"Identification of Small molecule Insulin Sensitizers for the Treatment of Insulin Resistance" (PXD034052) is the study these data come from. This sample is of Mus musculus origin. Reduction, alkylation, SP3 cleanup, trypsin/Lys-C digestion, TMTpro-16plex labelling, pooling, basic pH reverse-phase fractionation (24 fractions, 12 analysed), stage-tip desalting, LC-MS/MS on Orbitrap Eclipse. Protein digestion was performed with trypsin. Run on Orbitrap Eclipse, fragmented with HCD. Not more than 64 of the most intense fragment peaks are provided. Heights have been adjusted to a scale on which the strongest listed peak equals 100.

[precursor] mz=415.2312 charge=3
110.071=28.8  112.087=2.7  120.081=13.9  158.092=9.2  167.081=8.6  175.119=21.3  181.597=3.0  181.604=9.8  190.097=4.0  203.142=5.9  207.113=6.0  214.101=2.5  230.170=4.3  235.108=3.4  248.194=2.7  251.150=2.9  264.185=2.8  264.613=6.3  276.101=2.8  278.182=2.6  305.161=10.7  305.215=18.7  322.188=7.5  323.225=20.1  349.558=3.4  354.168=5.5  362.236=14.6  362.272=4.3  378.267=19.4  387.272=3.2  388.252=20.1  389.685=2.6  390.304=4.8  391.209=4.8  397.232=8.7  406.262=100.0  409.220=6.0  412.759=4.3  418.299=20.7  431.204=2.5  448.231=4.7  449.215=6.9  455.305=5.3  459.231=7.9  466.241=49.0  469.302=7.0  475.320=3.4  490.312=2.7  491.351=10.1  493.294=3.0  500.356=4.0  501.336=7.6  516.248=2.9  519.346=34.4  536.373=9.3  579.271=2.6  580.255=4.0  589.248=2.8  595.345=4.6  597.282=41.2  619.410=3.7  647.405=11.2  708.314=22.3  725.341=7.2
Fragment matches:
m/z 175.119: y1 +R
m/z 322.188: y2 +F
m/z 409.220: y3 +S
m/z 466.241: y4 +G
m/z 597.282: y5 +M
m/z 725.341: y6 +Q
m/z 406.262: b1 +(tmtpro)-T
m/z 519.346: b2 +I
m/z 647.405: b3 +Q
m/z 158.092: y1-NH3
m/z 305.161: y2-NH3
m/z 391.209: y3-H2O
m/z 448.231: y4-H2O
m/z 449.215: y4-NH3
m/z 579.271: y5-H2O
m/z 580.255: y5-NH3
m/z 708.314: y6-NH3
m/z 354.168: y6-H2O^2
m/z 501.336: b2-H2O
m/z 378.267: a1
m/z 491.351: a2
m/z 619.410: a3
m/z 207.113: int(SF-CO)
m/z 235.108: int(SF)
m/z 276.101: int(MGS)
m/z 112.087: Imm-R-NH3
m/z 120.081: Imm-F
m/z 305.215: tag ion
Ranking:
#1 (tmtpro)-TIQMGSFR (prob. 0.99)
Modifications: a TMTpro tag on the N-terminus | Calculated monoisotopic mass: 1242.6715 Da | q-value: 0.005 | From protein: Protein canopy homolog 2 (Cnpy2, Q9QXT0) | Location: 50-57 | Species: Mus musculus | Precursor neutral mass: 1242.672 Da | Order taken from the database: none